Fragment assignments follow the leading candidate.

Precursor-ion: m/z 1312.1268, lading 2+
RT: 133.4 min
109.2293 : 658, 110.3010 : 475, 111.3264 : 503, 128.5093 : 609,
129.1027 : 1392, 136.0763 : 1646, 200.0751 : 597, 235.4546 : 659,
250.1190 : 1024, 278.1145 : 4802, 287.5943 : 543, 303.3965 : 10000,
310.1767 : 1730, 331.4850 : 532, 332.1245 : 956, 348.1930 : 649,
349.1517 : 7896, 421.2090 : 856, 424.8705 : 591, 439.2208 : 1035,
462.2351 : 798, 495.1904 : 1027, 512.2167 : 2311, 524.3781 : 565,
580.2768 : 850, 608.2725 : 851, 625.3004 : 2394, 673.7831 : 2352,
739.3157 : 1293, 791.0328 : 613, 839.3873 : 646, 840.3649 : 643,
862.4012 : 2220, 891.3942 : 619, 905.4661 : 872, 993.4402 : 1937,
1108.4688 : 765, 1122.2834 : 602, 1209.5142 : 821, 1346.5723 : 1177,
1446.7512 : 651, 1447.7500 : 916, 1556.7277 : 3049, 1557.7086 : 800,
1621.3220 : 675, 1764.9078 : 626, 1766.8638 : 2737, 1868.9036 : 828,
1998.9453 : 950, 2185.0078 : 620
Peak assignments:
| m/z | ion |
|---|---|
| 129.1027 | y1-H2O |
| 136.0763 | imm(Y) |
| 250.1190 | a2 |
| 278.1145 | b2 |
| 310.1767 | y2 |
| 332.1245 | b3-NH3 |
| 348.1930 | int. AYL |
| 349.1517 | b3 |
| 421.2090 | y3-H2O |
| 439.2208 | y3 |
| 495.1904 | b4-NH3 |
| 512.2167 | b4 |
| 608.2725 | b5-NH3 |
| 625.3004 | b5 |
| 673.7831 | y10(2+) |
| 739.3157 | b6-NH3 |
| 839.3873 | b7-H2O |
| 840.3649 | b7-NH3 |
| 862.4012 | y6 |
| 993.4402 | y7 |
| 1108.4688 | y8 |
| 1209.5142 | y9 |
| 1346.5723 | y10 |
| 1556.7277 | y12 |
| 1766.8638 | y14 |
| 1998.9453 | y16 |
| 2185.0078 | b18 |
Assignment: NYAYLMTPLPLHTDMPYYEYK
P(correct): 0.99
Modifications: none | Formula: C124H175N25O34S2 | Calculated monoisotopic mass: 2622.2175 Da | Bond coverage: 13 of 20 | Order taken from the database: N1-Y2, M6-T7, P8-L9, P10-L11, P16-Y18, Y20-K21

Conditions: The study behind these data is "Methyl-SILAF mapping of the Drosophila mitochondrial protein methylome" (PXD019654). The sample was taken from Drosophila melanogaster. The proteins had been digested by trypsin. Ions fragmented via HCD.